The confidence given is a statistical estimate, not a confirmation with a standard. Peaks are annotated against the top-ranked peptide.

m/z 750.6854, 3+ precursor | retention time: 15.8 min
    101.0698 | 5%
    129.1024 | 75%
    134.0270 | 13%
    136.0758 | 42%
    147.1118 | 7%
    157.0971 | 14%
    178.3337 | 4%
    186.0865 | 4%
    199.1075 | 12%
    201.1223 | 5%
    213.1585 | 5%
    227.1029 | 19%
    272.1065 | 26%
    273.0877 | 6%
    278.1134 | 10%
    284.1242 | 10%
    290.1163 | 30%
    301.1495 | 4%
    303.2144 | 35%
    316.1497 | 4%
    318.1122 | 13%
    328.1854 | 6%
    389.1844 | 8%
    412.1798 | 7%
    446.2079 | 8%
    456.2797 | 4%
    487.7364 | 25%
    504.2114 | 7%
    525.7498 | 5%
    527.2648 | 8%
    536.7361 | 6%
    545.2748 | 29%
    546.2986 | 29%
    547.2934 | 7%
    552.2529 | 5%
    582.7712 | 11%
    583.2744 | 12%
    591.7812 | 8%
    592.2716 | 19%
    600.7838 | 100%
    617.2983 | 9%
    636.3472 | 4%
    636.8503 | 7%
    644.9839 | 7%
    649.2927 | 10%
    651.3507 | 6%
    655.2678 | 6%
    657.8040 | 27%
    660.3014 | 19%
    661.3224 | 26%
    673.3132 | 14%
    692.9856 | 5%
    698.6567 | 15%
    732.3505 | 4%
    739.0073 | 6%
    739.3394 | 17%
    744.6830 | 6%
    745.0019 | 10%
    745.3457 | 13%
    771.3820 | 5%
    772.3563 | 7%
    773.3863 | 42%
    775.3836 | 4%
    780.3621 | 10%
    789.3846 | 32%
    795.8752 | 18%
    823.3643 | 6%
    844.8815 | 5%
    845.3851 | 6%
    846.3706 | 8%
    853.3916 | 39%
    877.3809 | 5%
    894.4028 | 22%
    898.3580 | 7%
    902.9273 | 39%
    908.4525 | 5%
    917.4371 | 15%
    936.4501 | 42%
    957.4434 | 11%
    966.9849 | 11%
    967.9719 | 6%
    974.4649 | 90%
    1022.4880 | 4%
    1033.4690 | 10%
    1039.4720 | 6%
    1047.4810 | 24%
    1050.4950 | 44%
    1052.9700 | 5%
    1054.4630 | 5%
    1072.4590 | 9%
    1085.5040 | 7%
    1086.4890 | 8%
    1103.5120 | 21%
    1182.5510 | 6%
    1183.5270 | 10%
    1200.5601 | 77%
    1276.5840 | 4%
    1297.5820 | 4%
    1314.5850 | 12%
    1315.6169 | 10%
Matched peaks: none
Top hit: unassigned
Neutral mass: 2249.034 Da

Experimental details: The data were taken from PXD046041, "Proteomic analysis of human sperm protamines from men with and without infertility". Sample source (organism): Homo sapiens. Conditions of this sample: material: sperm; extract: acid-extracted protamines, gel bands of protamine 1 and 2. The proteins had been digested by trypsin. The instrument in this experiment was Orbitrap Fusion Lumos.